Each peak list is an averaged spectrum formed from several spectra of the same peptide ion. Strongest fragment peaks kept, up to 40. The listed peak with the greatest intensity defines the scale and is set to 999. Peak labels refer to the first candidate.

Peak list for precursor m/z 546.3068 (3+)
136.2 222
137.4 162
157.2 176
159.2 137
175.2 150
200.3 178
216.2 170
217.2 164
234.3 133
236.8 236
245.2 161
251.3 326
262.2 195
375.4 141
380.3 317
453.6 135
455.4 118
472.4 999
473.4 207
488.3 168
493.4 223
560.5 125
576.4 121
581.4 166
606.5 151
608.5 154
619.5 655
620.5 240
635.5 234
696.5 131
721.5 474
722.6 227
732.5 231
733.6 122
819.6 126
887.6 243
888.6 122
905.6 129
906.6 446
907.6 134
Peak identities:
175.2: y1 +R
375.4: y3 +VT
472.4: y4 +P
236.8: y4 2+
619.5: y5 +F
732.5: y6 +I
819.6: y7 +S
251.3: b2 +IH
380.3: b3 +E
493.4: b4 +I
606.5: b5 +L
721.5: b6 +D
905.6: b8 +PS
453.6: b8 2+
157.2: y1-H2O
455.4: y4-NH3
887.6: b8-H2O
473.4: y4 isotope
620.5: y5 isotope
722.6: b6 isotope
733.6: y6 isotope
888.6: b8-H2O isotope
Best match: IHEILDPSIFPVTR
Assignment confidence: very strong, 99%
Formula: C76H121N19O21
Cleavages seen: 11 of 13
Order not fixed by the main ion series: I1-H2, V12-T13

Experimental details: Source species: Zea mays. The data were collected using HCD fragmentation. Expect fragment mass errors of up to 0.5 m/z.